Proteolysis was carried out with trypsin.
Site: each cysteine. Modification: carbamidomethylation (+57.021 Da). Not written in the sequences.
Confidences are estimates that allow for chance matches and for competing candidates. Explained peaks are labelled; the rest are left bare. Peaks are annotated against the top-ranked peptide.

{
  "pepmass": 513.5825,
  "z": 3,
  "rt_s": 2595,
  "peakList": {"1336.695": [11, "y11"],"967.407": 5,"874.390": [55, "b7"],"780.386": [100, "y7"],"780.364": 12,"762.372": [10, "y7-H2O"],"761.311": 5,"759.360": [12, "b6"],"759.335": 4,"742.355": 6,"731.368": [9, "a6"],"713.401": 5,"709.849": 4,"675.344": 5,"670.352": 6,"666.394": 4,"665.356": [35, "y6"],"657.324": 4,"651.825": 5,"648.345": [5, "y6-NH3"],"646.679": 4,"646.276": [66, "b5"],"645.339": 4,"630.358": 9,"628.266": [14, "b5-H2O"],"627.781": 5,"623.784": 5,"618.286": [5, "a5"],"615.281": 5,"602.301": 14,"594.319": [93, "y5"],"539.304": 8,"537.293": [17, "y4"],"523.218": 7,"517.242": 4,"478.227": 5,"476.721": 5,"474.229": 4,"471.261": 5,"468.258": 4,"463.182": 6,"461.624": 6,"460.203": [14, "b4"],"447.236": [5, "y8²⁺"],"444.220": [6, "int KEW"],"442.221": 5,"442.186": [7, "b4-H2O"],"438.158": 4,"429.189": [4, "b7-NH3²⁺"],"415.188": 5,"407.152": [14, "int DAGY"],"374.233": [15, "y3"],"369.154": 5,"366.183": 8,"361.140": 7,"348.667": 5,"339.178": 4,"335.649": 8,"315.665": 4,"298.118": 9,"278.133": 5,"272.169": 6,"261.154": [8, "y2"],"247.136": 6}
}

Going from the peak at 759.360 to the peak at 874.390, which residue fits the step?
The spacing of 115.030 matches aspartate (D), whose residue mass is 115.027.

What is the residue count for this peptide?
Residue count: 13.

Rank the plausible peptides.
DSKEWLDAGYLNK
Conf.: 99%
Not ruled out: none

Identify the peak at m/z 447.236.
The ion y8²⁺ gives the peak at m/z 447.236; it corresponds to the last 8 residues (LDAGYLNK), charge 2+.

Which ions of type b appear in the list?
b4, b5, b6 and b7.

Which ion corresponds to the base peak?
m/z 780.386 is labelled y7, which refers to the last 7 residues (DAGYLNK), charge 1+.

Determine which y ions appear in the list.
y2, y3, y4, y5, y6, y7, y8 and y11.